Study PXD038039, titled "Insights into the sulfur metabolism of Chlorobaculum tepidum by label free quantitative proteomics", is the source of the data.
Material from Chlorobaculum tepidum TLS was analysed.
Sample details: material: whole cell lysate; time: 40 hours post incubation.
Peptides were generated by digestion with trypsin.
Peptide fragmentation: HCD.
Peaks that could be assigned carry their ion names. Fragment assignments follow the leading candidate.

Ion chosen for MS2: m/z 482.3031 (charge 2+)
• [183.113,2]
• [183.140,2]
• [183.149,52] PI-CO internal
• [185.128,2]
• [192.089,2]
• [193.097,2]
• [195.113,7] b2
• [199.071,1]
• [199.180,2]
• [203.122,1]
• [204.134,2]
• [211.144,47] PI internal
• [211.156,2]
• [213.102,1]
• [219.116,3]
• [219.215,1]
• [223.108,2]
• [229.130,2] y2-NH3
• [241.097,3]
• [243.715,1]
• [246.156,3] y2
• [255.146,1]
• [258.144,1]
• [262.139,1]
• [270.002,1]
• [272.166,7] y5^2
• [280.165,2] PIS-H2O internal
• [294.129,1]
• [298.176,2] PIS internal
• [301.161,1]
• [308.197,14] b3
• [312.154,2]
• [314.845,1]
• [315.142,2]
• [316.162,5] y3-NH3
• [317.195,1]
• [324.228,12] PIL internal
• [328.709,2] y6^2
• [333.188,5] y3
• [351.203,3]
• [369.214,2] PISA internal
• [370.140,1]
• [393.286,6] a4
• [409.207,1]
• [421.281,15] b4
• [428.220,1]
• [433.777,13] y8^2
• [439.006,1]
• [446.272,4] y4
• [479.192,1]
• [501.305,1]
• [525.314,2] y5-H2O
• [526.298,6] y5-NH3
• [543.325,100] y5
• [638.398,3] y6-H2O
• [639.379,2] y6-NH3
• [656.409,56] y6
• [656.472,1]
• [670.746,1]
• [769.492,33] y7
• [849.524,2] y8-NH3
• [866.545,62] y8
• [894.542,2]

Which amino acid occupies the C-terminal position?
Arginine, symbol R.

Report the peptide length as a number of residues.
A total of 9 residues.

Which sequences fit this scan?
PPILPISAR (almost certain, 99%)

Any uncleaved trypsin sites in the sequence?
No missed cleavages.

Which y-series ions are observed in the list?
y2, y3, y4, y5, y6, y7 and y8.